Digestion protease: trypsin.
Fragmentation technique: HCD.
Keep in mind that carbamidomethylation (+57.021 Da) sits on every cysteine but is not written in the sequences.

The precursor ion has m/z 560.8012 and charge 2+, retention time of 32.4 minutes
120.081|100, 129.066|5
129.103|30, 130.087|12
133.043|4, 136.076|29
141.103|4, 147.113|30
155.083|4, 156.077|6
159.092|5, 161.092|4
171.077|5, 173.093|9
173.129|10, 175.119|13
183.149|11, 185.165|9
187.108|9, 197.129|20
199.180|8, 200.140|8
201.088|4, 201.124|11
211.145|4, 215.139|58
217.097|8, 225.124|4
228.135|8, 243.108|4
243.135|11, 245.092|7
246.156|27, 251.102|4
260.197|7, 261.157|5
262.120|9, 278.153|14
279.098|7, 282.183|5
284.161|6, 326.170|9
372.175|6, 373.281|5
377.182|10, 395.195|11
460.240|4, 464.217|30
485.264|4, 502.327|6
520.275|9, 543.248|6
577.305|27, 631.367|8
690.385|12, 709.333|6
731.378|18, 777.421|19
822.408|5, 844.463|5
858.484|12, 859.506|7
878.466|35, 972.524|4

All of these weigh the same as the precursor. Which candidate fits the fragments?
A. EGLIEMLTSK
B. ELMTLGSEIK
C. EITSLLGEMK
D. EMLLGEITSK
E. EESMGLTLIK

Option C: EITSLLGEMK.

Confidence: near certain, 99%
Annotation:
m/z 129.103: y1-18
m/z 130.087: y1-17
m/z 147.113: y1
m/z 215.139: a2
m/z 225.124: b2-18
m/z 243.135: b2
m/z 278.153: y2
m/z 326.170: b3-18
m/z 464.217: y4
m/z 577.305: y5
m/z 690.385: y6
m/z 777.421: y7
m/z 878.466: y8